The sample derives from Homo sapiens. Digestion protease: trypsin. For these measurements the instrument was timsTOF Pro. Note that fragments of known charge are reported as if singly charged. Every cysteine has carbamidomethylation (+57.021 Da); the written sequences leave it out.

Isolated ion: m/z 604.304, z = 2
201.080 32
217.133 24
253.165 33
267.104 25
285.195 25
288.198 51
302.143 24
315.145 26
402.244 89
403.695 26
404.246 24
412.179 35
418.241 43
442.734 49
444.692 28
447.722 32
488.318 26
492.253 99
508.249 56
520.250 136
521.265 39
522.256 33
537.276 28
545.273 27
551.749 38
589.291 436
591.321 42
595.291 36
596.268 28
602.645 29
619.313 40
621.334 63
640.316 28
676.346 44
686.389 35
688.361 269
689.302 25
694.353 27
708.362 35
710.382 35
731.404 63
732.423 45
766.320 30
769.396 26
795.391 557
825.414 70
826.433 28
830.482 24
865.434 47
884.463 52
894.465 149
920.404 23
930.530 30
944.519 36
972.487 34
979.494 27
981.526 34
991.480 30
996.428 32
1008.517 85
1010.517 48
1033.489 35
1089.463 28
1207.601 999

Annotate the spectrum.
288.20,y2 +IR
589.29,y5 +GDE
688.36,y6 +V
825.41,y7 +H
520.25,b5
619.31,b6 +V
676.35,b7 +G
920.40,b9 +DE
1033.49,b10 +I
508.25,b10-H2O++
492.25,a5
591.32,a6
595.29,parent-H2O++
1207.60,parent

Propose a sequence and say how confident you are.
(pyro)-QGTLHVGDEIR
Match confidence: 98%

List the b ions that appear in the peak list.
b5, b6, b7, b9 and b10.